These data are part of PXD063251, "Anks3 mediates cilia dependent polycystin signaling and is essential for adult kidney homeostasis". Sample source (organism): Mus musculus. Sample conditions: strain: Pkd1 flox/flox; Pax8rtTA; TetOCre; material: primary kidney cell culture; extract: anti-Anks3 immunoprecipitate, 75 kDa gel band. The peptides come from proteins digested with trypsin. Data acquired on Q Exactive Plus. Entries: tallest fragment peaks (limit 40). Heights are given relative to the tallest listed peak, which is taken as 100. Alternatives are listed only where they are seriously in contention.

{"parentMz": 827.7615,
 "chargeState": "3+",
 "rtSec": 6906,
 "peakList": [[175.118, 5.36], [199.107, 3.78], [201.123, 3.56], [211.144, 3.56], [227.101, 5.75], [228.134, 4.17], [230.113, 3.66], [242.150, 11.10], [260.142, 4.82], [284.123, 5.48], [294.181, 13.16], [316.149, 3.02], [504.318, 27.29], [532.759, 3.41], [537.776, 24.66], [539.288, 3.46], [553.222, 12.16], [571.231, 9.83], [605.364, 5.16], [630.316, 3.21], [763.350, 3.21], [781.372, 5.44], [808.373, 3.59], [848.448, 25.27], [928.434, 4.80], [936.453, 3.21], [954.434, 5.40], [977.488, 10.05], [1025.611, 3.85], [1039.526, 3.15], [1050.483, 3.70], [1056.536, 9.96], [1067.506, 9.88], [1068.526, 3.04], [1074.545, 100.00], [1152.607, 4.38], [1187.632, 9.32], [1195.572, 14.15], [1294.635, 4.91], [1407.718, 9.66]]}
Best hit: MKYSTNTQIQVLPEGGETPIFK
Reliability: 99%
PTMs: none
Chemical formula: C111H177N27O35S
Bond coverage: 11 of 21
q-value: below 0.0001
Source protein: Scinderin (Scin, Q60604)
Organism: Mus musculus
Precursor neutral mass: 2480.263 Da
Assignments:
| m/z | ion |
|---|---|
| 199.11 | int. TP |
| 211.14 | int. LP |
| 227.10 | int. PE |
| 228.13 | int. QV |
| 230.11 | int. TQ |
| 242.15 | int. QI |
| 260.14 | b2 |
| 284.12 | int. PEG |
| 294.18 | y2 |
| 504.32 | y4 |
| 537.78 | y10^2 |
| 571.23 | int. PEGGET |
| 605.36 | y5 |
| 808.37 | b7-18 |
| 848.45 | y8 |
| 954.43 | b8 |
| 977.49 | y9 |
| 1039.53 | a9 |
| 1050.48 | b9-17 |
| 1056.54 | y10-18 |
| 1067.51 | b9 |
| 1074.55 | y10 |
| 1187.63 | y11 |
| 1195.57 | b10 |
| 1294.64 | b11 |
| 1407.72 | b12 |